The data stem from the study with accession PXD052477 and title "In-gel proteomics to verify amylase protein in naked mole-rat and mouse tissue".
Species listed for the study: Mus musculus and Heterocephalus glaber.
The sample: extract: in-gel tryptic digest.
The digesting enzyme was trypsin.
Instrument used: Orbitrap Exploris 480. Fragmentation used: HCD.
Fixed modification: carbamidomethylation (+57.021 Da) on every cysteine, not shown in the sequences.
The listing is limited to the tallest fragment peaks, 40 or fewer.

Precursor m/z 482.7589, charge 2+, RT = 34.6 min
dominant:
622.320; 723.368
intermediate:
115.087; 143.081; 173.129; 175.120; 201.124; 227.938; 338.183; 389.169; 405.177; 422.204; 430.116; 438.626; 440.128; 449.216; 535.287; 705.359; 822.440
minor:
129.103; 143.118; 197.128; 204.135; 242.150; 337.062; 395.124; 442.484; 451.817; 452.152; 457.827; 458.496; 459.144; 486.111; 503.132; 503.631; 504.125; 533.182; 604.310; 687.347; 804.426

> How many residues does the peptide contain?
Its length is 9 residues.

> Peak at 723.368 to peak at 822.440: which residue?
Observed 99.072, residue mass 99.068, matched to valine (V).

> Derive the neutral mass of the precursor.
Neutral mass: 963.503 Da; formula: (m/z − 1.00728) × 2.

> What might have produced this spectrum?
AAVTSLW[Dioxidation]GK
Certainty: probable, 90%
Not ruled out: none found

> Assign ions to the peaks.
115.09 is a2, 129.10 is y1-H2O, 143.08 is b2, 173.13 is internal-VT-CO, 201.12 is internal-VT, 204.14 is y2, 242.15 is b3, 405.18 is y3-NH3, 422.20 is y3, 535.29 is y4, 604.31 is y5-H2O, 622.32 is y5, 705.36 is y6-H2O, 723.37 is y6, 804.43 is y7-H2O, 822.44 is y7

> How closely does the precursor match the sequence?
The theoretical value, m/z 482.7585, yields a relative error of +0.7 ppm.

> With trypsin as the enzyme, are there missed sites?
There are none.

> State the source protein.
Hemoglobin subunit beta (LOC101696428, A0A0A7HRP5, Heterocephalus glaber), residues 10 to 18 (not unique: other genes encoding it, 1).